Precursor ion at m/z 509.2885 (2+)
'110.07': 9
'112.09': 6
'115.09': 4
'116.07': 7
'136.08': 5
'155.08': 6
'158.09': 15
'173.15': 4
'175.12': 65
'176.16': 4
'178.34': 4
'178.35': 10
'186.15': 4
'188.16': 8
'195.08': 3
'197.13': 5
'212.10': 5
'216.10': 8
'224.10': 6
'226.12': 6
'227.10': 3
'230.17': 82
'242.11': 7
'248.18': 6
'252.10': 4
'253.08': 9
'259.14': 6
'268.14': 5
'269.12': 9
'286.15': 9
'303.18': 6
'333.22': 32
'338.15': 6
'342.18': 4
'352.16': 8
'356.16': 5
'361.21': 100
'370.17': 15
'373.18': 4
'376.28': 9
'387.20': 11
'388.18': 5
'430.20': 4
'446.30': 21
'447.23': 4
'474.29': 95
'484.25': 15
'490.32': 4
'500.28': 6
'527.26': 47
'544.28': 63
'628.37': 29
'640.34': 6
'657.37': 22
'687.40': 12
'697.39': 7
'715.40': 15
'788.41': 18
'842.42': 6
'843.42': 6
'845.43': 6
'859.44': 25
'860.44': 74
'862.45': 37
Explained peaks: y1 175.12, y2 303.18, y4 447.23, y5 544.28, y6 657.37, b1 361.21, b2 474.29, b4 628.37, b5 715.40, y1-NH3 158.09, y2-NH3 286.15, y3-NH3 373.18, y4-NH3 430.20, y5-NH3 527.26, y6-NH3 640.34, b5-H2O 697.39, a1 333.22, a2 446.30, a5 687.40, precursor-H2O²⁺ 500.28, int PG 155.08, int SQ 216.10, int PGS-H2O 224.10, int PGS 242.11, int PGSQ 370.17, imm R-NH3 112.09, cleaved tag 230.17
Possible peptides: {"[TMT6plex]-MIPGSQR": 0.99}
Molecular formula: C40[13C]4H77N12[15N]O12S
Theoretical neutral mass: 1016.5640 Da
Error: -1.5 ppm
Share of listed intensity explained: 66%
Cleavages seen: 6 of 6
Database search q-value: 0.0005
Observed mass: 1016.562 Da
Order taken from the database: none

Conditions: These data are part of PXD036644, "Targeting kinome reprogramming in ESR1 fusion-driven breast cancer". Organisms in this study: Homo sapiens and Mus musculus. Recorded for this sample: material: patient-derived xenograft tumor; clinical group: ER-positive breast cancer; fraction: 04. Protein cleavage by trypsin. The fragmentation method was HCD, and the measurements were made on LTQ Orbitrap.